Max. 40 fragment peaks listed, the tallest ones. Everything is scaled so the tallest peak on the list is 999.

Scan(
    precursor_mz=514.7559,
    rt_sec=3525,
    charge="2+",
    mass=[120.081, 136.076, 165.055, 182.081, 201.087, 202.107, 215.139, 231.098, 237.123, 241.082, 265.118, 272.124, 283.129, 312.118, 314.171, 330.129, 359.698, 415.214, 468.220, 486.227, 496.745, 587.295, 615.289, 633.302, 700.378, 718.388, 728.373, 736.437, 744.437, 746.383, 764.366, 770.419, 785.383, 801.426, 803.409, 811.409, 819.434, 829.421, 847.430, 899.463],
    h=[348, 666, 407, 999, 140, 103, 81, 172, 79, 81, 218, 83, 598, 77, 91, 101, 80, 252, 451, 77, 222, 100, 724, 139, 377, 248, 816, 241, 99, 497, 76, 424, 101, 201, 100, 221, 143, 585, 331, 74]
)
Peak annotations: y1+ +Y (182.081), y2+ +T (283.129), y6+ (770.419), y7+ +E (899.463), b3+ +EEA (330.129), b4+ +R (486.227), b5+ +F (633.302), b6+ +L (746.383), b7+ +T (847.430), y2-H2O+ (265.118), b2-H2O+ (241.082), b3-H2O+ (312.118), b4-H2O+ (468.220), b5-H2O+ (615.289), b6-H2O+ (728.373), b7-H2O+ (829.421), b7-H2O++ (415.214), a2+ (231.098), a6+ (718.388), a7+ (819.434), internal EA (201.087), internal LT (215.139), imm(F) (120.081), imm(Y) (136.076)
Best hit: EEARFLTY
Estimated confidence: 0.99
PTMs: none; Chemical formula: C47H69N11O15; Calculated monoisotopic mass: 1027.4975 Da; Matched intensity: 76%; Cleavages seen: 7 of 7; Protein: Baculoviral IAP repeat-containing protein 2 (BIRC2, Q13490); Position in protein: 184-191; Organism: Homo sapiens

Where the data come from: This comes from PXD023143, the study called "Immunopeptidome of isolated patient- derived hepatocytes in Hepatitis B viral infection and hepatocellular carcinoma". The sample was taken from Homo sapiens. Experimental condition: extract: HLA-I bound peptides (immunoprecipitation). Note that the peptides were measured with no protease digestion. How were the spectra acquired? On Orbitrap Fusion Lumos, using HCD.